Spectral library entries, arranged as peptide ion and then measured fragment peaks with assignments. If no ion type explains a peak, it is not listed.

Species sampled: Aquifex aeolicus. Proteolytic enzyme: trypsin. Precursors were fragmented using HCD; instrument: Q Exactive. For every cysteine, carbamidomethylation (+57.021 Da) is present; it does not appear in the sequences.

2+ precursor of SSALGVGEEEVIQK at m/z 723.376
157.060 12 b2-H2O+
157.133 9 int AL-CO
185.128 7 int AL
201.124 6 int EV-CO
211.108 5 int EV-H2O
228.097 63 b3-H2O+
229.119 5 int EV
242.149 16 int IQ
246.108 51 b3+
257.161 6 y2-H2O+
258.144 16 y2-NH3+
275.171 20 y2+
331.198 9 a4+
359.192 7 b4+
388.256 16 y3+
398.202 19 b5-H2O+
416.214 13 b5+
515.282 6 b6+
683.335 12 b8-H2O+
745.414 10 y6+
931.472 100 y8+
1030.541 26 y9+
1087.563 72 y10+
1200.640 6 y11+
Match confidence: near certain

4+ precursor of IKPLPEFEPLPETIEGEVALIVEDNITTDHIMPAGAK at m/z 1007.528
183.149 18 int PL-CO
185.164 17 int IV-CO
211.144 16 int PL
213.160 15 int IV
227.102 31 int PE
242.186 18 b2+
286.139 12 int GEV
310.141 34 int PET-H2O
328.150 30 int PET
339.238 13 b3+
443.261 85 y5+
503.213 19 int PEFE
570.278 24 int PETIE
574.302 39 y6+
684.853 12 y13++
685.357 13 y13++ M+1
713.347 37 int PLPEFE
737.406 27 b13-H2O++
746.404 16 b13++
806.882 24 y15++
807.379 27 y15++ M+1
824.449 21 y8+
856.418 79 y16++
904.460 17 y17-NH3++
912.964 65 y17++
939.469 20 y9+
954.531 30 b8+
955.150 13 y27+++
960.496 26 b17++
969.502 52 y18++
1005.024 55 y19++
1040.511 25 y10+
1046.056 13 y20-NH3++
1051.571 16 b9+
1054.554 22 y20++
1119.080 15 y21++
1141.562 46 y11+
1147.583 32 y22++
1164.662 100 b10+
1212.108 22 y23++
1251.635 12 b34+++
1254.652 12 y12+
1368.691 18 y13+
1390.757 17 b12+
1473.815 12 b13-H2O+
1483.723 23 y14+
1491.807 15 b13+
1604.889 13 b14+
1612.769 33 y15+
1711.833 35 y16+
1824.921 16 y17+
Match confidence: near certain

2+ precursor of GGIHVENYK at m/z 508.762
310.178 28 y2+
337.199 23 a4+
365.193 19 b4+
395.197 100 y6++
464.264 20 b5+
652.330 31 y5+
707.353 41 b7+
789.395 39 y6+
Match confidence: very likely

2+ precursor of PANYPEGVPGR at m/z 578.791
169.097 21 b2+
175.119 6 y1+
186.087 3 int AN
255.144 2 a3+
283.140 51 b3+
312.166 5 y3-NH3+
329.193 15 y3+
356.194 8 y7++
383.192 2 int PEGV
418.208 23 a4+
429.176 7 b4-NH3+
437.723 2 y8++
446.204 11 b4+
485.283 12 y5+
570.277 3 p-NH3++
614.328 7 y6+
693.370 3 y7-H2O+
694.356 2 y7-NH3+
711.379 100 y7+
874.442 16 y8+
971.462 2 y9-NH3+
988.484 22 y9+
1059.519 14 y10+
Match confidence: near certain